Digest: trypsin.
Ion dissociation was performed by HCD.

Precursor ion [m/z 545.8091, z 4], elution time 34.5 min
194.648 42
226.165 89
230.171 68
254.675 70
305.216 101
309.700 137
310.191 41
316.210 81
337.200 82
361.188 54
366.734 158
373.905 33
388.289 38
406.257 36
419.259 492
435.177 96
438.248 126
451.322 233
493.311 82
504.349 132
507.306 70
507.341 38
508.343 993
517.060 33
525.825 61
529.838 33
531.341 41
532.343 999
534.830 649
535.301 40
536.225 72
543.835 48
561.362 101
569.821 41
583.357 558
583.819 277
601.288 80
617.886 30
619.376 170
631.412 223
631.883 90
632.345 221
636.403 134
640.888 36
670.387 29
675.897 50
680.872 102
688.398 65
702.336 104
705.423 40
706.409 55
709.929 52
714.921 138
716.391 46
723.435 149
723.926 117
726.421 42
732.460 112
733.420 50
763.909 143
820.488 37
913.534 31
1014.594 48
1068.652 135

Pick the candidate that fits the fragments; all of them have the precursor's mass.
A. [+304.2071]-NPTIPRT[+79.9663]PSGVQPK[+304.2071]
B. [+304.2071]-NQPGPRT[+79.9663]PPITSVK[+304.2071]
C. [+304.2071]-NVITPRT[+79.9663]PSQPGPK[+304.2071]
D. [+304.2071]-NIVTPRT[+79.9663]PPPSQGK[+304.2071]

Best fit: D
The counts of b and y ions that match are 3 for A, 3 for B, 9 for C and 16 for D.

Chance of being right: 0.99
Fragment annotation: 532.343 [b2+] | 508.343 [y2+] | 534.830 [b7-H3PO4++] | 583.357 [b8-H3PO4++] | 419.259 [b1+] | 583.819 [b7++] | 451.322 [y1+] | 631.412 [b3+] | 632.345 [b8++] | 619.376 [y3-NH3+] | 723.435 [y4+] | 763.909 [b11-H2O++] | 1068.652 [b7-H3PO4+] | 636.403 [y3+] | 504.349 [a2+] | 723.926 [b11-H3PO4++] | 732.460 [b4+] | 680.872 [b9++] | 305.216 [cleaved tag] | 435.177 [int(PRT[+79.9663])] | 631.883 [b9-H3PO4++] | 226.165 [y1++] | 493.311 [b6++] | 536.225 [int(TPRT[+79.9663])] | 254.675 [y2++] | 706.409 [y4-NH3+] | 675.897 [y10-H3PO4++] | 1014.594 [y7+] | 726.421 [y11-H3PO4++] | 310.191 [y3-NH3++] | 705.423 [y4-H2O+] | 820.488 [y5+]